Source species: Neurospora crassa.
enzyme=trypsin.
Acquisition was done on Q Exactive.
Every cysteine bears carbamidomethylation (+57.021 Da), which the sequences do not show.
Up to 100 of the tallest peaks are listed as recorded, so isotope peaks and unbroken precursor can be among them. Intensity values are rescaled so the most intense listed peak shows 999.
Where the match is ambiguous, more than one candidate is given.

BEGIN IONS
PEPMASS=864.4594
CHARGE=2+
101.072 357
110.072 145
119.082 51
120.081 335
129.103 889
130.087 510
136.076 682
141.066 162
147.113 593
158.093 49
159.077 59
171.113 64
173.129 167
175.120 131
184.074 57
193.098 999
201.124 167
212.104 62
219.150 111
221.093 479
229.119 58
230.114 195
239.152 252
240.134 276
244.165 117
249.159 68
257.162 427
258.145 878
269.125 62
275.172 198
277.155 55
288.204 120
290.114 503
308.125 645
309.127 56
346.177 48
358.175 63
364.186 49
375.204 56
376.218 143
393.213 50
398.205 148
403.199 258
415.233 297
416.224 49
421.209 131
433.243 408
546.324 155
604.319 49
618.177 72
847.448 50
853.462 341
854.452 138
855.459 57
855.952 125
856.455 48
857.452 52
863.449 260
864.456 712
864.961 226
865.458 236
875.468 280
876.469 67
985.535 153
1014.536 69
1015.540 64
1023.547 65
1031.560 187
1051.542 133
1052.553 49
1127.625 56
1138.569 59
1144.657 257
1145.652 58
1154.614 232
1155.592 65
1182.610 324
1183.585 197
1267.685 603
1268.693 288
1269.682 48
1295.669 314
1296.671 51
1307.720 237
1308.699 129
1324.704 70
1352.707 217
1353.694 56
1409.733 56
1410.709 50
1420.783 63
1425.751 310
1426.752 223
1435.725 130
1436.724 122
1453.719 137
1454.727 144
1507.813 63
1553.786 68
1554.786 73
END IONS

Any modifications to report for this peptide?
No, none to report.

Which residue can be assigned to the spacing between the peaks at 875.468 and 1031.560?
gap=156.092; residue=arginine (R); residue mass=156.101

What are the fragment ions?
147.11 y1 +K
275.17 y2 +Q
376.22 y3 +T
433.24 y4 +G
546.32 y5 +I
875.47 y8 +PTM
1031.56 y9 +R
1144.66 y10 +L
1307.72 y11 +Y
1420.78 y12 +L
1507.81 y13 +S
221.09 b2 +GY
308.13 b3 +S
421.21 b4 +L
853.46 b7 +YLR
1051.54 b9 +PT
1182.61 b10 +M
1295.67 b11 +I
1352.71 b12 +G
129.10 y1-H2O
130.09 y1-NH3
257.16 y2-H2O
258.15 y2-NH3
415.23 y4-H2O
857.45 y8-H2O
1014.54 y9-NH3
1127.63 y10-NH3
290.11 b3-H2O
403.20 b4-H2O
1435.73 b13-H2O
193.10 a2
393.21 a4
1267.69 a11
1324.70 a12
855.95 parent-NH3²⁺
141.07 int(GT-H2O)
159.08 int(GT)
171.11 int(IG)
173.13 int(SL-CO)
201.12 int(SL)
212.10 int(TQ-H2O)
230.11 int(TQ)
249.16 int(LY-CO)
277.16 int(LY)
346.18 int(YSL-H2O)
364.19 int(YSL)
101.07 imm Q
136.08 imm Y
309.13 b3+i
856.46 parent-NH3²⁺+i
876.47 y8+i
1015.54 y9-NH3+i
1052.55 b9+i
1145.65 y10+i
1268.69 a11+i
1296.67 b11+i
1436.72 b13-H2O+i

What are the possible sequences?
GYSLYLRPTMIGTQK
Confidence in the match: almost certain
Other candidates: none

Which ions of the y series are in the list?
y1, y2, y3, y4, y5, y8, y9, y10, y11, y12 and y13.

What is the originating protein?
Branched-chain-amino-acid aminotransferase (ilv-6, Q7S699), residues 171 to 185.

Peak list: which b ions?
b2, b3, b4, b7, b9, b10, b11 and b12.

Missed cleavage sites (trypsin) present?
No missed cleavages.